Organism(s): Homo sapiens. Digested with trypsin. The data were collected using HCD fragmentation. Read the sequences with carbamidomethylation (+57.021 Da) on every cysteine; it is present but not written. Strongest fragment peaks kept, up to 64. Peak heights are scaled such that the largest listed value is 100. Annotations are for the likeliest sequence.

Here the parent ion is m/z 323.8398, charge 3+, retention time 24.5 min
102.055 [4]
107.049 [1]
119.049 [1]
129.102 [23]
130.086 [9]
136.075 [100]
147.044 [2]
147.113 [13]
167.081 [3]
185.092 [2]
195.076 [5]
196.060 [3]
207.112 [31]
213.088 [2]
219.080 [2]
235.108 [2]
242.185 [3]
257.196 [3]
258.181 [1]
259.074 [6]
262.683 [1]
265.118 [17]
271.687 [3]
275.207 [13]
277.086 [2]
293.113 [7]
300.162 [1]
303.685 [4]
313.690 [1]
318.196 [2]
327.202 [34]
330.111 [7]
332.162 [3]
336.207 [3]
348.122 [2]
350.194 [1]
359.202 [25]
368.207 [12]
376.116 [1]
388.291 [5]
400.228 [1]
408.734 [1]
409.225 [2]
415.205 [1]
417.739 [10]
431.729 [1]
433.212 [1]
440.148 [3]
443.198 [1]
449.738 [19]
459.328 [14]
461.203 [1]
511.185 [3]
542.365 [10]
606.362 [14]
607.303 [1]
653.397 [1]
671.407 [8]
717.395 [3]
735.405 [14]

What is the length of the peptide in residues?
It contains 8 residues.

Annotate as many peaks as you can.
| m/z | ion |
|---|---|
| 147.113 | y1 +K |
| 275.207 | y2 +K |
| 388.291 | y3 +L |
| 459.328 | y4 +A |
| 606.362 | y5 +M[Oxidation] |
| 303.685 | y5(2+) |
| 735.405 | y6 +E |
| 368.207 | y6(2+) |
| 449.738 | y7(2+) +Y |
| 300.162 | y7(3+) |
| 235.108 | b2 +AY |
| 511.185 | b4 +EM[Oxidation] |
| 129.102 | y1-H2O |
| 130.086 | y1-NH3 |
| 257.196 | y2-H2O |
| 258.181 | y2-NH3 |
| 542.365 | y5-CH4SO |
| 271.687 | y5-CH4SO(2+) |
| 671.407 | y6-CH4SO |
| 717.395 | y6-H2O |
| 336.207 | y6-CH4SO(2+) |
| 359.202 | y6-H2O(2+) |
| 417.739 | y7-CH4SO(2+) |
| 207.112 | a2 |
| 219.080 | M[Oxidation]A internal |
| 242.185 | LK internal |
| 259.074 | EM[Oxidation]-H2O internal |
| 265.118 | YE-CO internal |
| 277.086 | EM[Oxidation] internal |
| 293.113 | YE internal |
| 330.111 | EM[Oxidation]A-H2O internal |
| 332.162 | M[Oxidation]AL internal |
| 348.122 | EM[Oxidation]A internal |
| 440.148 | YEM[Oxidation] internal |
| 461.203 | EM[Oxidation]AL internal |
| 102.055 | Imm-E |
| 136.075 | Imm-Y |

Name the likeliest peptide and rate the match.
AYEM[Oxidation]ALKK
ID confidence: 99%
Alternatives: nothing close